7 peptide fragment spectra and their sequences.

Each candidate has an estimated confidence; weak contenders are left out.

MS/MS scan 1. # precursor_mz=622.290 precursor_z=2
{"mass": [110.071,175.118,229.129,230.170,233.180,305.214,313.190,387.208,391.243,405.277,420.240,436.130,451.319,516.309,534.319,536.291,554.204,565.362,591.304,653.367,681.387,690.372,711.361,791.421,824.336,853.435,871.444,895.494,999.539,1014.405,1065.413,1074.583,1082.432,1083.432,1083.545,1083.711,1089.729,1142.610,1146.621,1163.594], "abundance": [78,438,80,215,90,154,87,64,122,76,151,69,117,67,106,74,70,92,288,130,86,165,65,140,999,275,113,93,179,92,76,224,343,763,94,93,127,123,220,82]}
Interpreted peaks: 175.118 [y(1)+], 305.214 [tag ion], 420.240 [b(1)+], 436.130 [y(3)-NH3+], 554.204 [y(4)+], 591.304 [b(3)+], 690.372 [b(4)+], 791.421 [b(5)+], 824.336 [y(7)+]
Proposed sequence: [+304.2071]-DGNVTC[+45.9877]ER (90%)
Organism: Mus musculus

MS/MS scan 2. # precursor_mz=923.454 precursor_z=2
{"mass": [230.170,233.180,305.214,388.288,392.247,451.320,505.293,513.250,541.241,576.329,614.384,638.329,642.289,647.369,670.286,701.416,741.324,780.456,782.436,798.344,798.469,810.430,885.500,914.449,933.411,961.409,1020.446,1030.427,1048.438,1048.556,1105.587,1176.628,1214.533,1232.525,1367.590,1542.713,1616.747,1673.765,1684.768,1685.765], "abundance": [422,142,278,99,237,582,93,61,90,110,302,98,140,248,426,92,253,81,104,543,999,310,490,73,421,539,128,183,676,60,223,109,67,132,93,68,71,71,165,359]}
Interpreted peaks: 305.214 [tag ion], 392.247 [b(1)+], 451.320 [y(1)+], 513.250 [a(2)+], 541.241 [b(2)+], 614.384 [y(2)+], 642.289 [a(3)+], 670.286 [b(3)+], 701.416 [y(3)+], 741.324 [b(4)+], 780.456 [y(4)-H2O+], 798.344 [b(5)+], 798.469 [y(4)+], 885.500 [y(5)+], 914.449 [parent-H2O++], 933.411 [a(6)+], 961.409 [b(6)+], 1020.446 [a(7)+], 1030.427 [b(7)-H2O+], 1048.438 [b(7)+], 1048.556 [y(6)+], 1105.587 [y(7)+], 1176.628 [y(8)+], 1232.525 [b(9)+]
Proposed sequence: [+304.2071]-SC[+45.9877]EAGYSPSYK[+304.2071] (90%)
Organism: Mus musculus

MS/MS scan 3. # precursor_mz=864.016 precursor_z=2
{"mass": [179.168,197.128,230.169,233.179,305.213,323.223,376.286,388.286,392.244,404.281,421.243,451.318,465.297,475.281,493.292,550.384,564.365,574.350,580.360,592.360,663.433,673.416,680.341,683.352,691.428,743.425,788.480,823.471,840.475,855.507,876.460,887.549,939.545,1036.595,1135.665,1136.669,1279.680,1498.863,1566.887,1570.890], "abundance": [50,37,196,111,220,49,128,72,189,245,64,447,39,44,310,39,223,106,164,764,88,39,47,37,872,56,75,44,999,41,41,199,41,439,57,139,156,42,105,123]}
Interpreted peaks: 197.128 [internal VP], 305.213 [tag ion], 392.244 [b(1)+], 451.318 [y(1)+], 465.297 [a(2)+], 475.281 [b(2)-H2O+], 493.292 [b(2)+], 564.365 [a(3)+], 574.350 [b(3)-H2O+], 580.360 [y(2)+], 592.360 [b(3)+], 663.433 [a(4)+], 673.416 [b(4)-H2O+], 691.428 [b(4)+], 743.425 [y(3)+], 788.480 [b(5)+], 840.475 [y(4)+], 855.507 [parent-NH3++], 887.549 [b(6)+], 939.545 [y(5)+], 1036.595 [y(6)+], 1135.665 [y(7)+]
Proposed sequence: (tmtpro)-STVVPVPYEK(tmtpro) (99%)
Organism: Mus musculus

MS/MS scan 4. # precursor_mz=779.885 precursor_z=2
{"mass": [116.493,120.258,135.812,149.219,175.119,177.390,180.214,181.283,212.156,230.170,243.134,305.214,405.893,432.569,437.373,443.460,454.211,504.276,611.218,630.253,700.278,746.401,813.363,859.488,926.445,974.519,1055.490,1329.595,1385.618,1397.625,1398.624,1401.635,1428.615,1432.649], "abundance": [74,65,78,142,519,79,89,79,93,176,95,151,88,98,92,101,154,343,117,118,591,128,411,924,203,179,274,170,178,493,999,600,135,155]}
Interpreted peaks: 175.119 [y(1)+], 243.134 [internal LE], 305.214 [tag ion], 454.211 [b(1)+], 504.276 [y(4)+], 700.278 [b(3)+], 746.401 [y(6)+], 813.363 [b(4)+], 859.488 [y(7)+], 926.445 [b(5)+], 974.519 [y(8)+], 1055.490 [b(6)+]
Proposed sequence: [+304.2071]-C[+45.9877]MDILELSER (90%)
Organism: Mus musculus

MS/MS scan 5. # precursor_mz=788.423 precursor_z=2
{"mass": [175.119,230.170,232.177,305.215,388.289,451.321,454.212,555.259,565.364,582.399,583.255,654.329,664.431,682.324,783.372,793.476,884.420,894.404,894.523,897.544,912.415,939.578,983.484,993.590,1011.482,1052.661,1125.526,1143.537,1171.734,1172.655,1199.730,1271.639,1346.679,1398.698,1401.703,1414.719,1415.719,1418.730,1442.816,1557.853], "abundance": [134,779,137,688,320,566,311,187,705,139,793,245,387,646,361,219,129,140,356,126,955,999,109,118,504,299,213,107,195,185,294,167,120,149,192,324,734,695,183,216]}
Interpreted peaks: 305.215 [tag ion], 451.321 [y(1)+], 454.212 [b(1)+], 555.259 [a(2)+], 565.364 [y(2)+], 583.255 [b(2)+], 654.329 [a(3)+], 664.431 [y(3)+], 682.324 [b(3)+], 783.372 [b(4)+], 793.476 [y(4)+], 884.420 [a(5)+], 894.404 [b(5)-H2O+], 894.523 [y(5)+], 912.415 [b(5)+], 983.484 [a(6)+], 993.590 [y(6)+], 1011.482 [b(6)+], 1125.526 [b(7)+]
Proposed sequence: [+304.2071]-C[+45.9877]EVTEVNK[+304.2071] (90%)
Organism: Mus musculus

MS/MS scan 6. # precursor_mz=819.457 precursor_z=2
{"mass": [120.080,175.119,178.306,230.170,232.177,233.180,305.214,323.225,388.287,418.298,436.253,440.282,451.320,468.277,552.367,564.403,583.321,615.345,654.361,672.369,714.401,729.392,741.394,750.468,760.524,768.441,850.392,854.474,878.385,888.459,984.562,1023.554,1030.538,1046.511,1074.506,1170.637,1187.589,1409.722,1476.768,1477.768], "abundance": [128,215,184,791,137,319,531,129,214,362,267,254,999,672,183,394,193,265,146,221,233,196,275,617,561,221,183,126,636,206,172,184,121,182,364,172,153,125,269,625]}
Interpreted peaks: 120.080 [Imm-F], 305.214 [tag ion], 440.282 [a(1)+], 451.320 [y(1)+], 468.277 [b(1)+], 564.403 [y(2)+], 615.345 [b(2)+], 654.361 [b(3)-H2O+], 672.369 [b(3)+], 729.392 [b(4)+], 760.524 [y(4)+], 850.392 [a(5)+], 878.385 [b(5)+], 1023.554 [y(7)+], 1046.511 [a(7)+], 1074.506 [b(7)+], 1170.637 [y(8)+], 1187.589 [b(8)+]
Proposed sequence: [+304.2071]-YFGGC[+45.9877]PVIK[+304.2071] (90%)

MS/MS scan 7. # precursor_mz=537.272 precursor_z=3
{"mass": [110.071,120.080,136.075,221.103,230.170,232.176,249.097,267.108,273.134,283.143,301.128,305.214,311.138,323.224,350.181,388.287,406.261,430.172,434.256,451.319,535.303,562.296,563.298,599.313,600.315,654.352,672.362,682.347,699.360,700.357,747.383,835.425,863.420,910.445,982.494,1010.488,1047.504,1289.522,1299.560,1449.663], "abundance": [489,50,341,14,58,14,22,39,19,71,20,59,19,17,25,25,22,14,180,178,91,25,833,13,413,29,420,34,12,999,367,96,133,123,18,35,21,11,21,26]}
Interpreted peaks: 110.071 [Imm-H], 120.080 [Imm-F], 136.075 [Imm-Y], 249.097 [internal EH-H2O], 267.108 [internal EH], 273.134 [internal HY-CO], 283.143 [internal YF-CO], 301.128 [internal HY], 305.214 [tag ion], 311.138 [internal YF], 406.261 [a(1)+], 430.172 [internal EHY], 434.256 [b(1)+], 451.319 [y(1)+], 535.303 [a(2)+], 563.298 [b(2)+], 600.315 [y(2)+], 672.362 [a(3)+], 682.347 [b(3)-H2O+], 700.357 [b(3)+], 747.383 [y(3)+], 835.425 [a(4)+], 863.420 [b(4)+], 910.445 [y(4)+], 982.494 [a(5)+], 1010.488 [b(5)+], 1047.504 [y(5)+]
Proposed sequence: [+304.2071]-EEHYFC[+45.9877]K[+304.2071] (90%)
Organism: Mus musculus

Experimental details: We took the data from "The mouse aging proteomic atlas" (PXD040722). Sample origin: Mus musculus. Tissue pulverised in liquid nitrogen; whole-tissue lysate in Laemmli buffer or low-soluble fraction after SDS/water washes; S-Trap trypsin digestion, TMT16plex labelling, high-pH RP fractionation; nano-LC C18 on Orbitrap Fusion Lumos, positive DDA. Proteins were cut into peptides with trypsin. Mass spectrometer used: Orbitrap Fusion Lumos.